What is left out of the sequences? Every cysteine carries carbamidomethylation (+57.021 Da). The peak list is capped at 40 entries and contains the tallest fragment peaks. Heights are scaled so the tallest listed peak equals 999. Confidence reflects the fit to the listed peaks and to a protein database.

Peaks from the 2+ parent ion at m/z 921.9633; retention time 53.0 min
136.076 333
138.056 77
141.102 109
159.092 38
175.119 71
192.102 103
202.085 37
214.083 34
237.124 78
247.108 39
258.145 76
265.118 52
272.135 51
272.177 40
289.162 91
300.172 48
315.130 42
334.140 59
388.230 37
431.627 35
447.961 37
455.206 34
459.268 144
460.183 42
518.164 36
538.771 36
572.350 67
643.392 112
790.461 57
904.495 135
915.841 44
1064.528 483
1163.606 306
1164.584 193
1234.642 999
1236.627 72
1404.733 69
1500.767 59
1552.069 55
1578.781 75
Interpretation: YTSSGIAVCNFAIAVNR
Certainty: 99%
Calculated monoisotopic mass: 1841.9094 Da; Explained intensity: 74%; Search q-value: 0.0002; Source protein: Single-stranded DNA-binding protein (ssb, S6A3X9); Protein positions: 21-37; Precursor neutral mass: 1841.912 Da; Order not shown by the fragments: Y1-T2, G5-I6
Matched peaks: 136.076 is imm Y | 175.119 is y1 | 237.124 is a2 | 247.108 is b2-H2O | 258.145 is internal-SGI | 265.118 is b2 | 272.135 is y2-NH3 | 289.162 is y2 | 334.140 is b3-H2O | 388.230 is y3 | 459.268 is y4 | 572.350 is y5 | 643.392 is y6 | 790.461 is y7 | 904.495 is y8 | 1064.528 is y9 | 1163.606 is y10 | 1234.642 is y11 | 1404.733 is y13 | 1578.781 is y15

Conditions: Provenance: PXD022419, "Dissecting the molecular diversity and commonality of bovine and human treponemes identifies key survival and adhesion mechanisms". Sample details: organism: Treponema pedis; material: cell pellet. The digest was prepared with trypsin. Instrument | Q Exactive.